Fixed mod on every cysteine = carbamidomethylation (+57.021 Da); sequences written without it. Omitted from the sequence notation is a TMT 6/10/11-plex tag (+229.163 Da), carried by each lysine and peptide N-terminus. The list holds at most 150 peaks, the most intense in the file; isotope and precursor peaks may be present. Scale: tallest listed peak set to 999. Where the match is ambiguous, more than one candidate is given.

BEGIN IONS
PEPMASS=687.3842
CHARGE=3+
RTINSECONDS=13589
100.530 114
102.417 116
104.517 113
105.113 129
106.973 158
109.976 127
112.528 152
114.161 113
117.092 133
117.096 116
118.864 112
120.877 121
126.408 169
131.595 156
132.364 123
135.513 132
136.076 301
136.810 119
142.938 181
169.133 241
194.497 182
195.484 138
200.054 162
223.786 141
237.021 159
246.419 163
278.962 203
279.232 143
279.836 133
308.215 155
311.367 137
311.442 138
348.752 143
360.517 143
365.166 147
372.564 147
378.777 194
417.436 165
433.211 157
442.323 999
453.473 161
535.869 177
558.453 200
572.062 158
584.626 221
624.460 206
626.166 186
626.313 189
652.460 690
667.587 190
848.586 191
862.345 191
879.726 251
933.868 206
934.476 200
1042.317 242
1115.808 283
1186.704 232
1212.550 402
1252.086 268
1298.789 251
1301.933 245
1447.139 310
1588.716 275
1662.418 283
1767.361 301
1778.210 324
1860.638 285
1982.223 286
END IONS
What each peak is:
136.076 imm. Y
442.323 b2
652.460 b4
848.586 b6
934.476 y8
Peptide candidates:
- LVPIPVYDALNAFENR: highly likely, 90%
Modified residues: only the fixed ones
Elemental formula: C93[13C]4H151N22[15N]O26
Error: +0.1 ppm
Explained intensity: 17%
Backbone bonds with an ion: 4 of 15
Organism: Mytilus galloprovincialis
Stretches of unproven order: L1-V2, P3-I4, P5-V6, Y7-D8, A9-R16

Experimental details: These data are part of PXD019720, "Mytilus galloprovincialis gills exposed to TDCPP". This one is from Mytilus galloprovincialis. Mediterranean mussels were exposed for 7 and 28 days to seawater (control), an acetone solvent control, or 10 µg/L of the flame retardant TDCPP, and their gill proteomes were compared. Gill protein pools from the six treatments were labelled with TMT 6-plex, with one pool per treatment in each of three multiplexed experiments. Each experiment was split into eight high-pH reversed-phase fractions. The sample: run type: fraction series; material: gills; mixed conditions: control, solvent control (acetone) and TDCPP 10 µg/L at 7 and 28 days; extract: high pH reversed-phase peptide fraction; fraction: fraction 7. The proteins underwent trypsin digestion. MS used: LTQ Orbitrap Elite.